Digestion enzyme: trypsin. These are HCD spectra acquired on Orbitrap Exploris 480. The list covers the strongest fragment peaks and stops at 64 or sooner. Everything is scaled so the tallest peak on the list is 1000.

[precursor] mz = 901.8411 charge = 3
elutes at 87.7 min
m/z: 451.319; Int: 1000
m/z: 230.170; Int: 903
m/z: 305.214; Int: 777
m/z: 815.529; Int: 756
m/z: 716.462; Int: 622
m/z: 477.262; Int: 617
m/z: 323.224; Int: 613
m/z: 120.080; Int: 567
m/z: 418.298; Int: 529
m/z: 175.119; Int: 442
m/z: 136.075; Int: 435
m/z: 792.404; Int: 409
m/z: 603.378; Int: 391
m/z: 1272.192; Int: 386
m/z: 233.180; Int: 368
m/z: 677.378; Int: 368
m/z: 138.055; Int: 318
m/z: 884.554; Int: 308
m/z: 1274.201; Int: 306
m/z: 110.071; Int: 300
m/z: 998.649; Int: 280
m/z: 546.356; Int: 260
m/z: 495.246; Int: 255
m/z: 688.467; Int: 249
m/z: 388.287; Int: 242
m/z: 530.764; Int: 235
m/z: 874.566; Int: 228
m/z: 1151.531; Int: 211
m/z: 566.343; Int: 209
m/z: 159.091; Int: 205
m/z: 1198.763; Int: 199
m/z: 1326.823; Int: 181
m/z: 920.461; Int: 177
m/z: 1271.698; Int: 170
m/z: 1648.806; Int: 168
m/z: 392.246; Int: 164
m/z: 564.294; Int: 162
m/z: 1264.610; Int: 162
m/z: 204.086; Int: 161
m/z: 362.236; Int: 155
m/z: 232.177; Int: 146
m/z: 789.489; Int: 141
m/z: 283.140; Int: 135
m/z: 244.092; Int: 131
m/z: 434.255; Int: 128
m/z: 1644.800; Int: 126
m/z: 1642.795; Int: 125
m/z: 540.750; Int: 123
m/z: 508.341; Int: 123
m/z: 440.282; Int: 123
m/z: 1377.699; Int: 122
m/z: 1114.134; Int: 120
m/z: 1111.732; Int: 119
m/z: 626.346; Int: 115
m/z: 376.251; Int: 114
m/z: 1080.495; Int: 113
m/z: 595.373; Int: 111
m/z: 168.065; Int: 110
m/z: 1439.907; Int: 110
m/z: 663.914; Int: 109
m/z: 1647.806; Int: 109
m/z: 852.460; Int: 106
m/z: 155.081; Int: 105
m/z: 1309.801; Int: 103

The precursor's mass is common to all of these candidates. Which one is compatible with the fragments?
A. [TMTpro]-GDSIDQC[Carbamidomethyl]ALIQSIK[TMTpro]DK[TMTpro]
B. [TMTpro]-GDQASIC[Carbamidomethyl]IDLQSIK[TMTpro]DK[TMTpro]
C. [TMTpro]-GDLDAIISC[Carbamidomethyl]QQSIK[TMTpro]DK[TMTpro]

A. Looking at matched b and y ions, we get 19 for A, 13 for B and 11 for C.

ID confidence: very high, 99%
Fragment ions: {"y1+": 451.319, "y2+": 566.343, "y3+": 998.649, "y4+": 1111.732, "y5+": 1198.763, "y6+": 1326.823, "y6++": 663.914, "y7+": 1439.907, "y14++": 1114.134, "b1+": 362.236, "b2+": 477.262, "b3+": 564.294, "b4+": 677.378, "b5+": 792.404, "b6+": 920.461, "b7+": 1080.495, "b8+": 1151.531, "b9+": 1264.610, "b10+": 1377.699, "y6-NH3+": 1309.801, "intact tag": 305.214}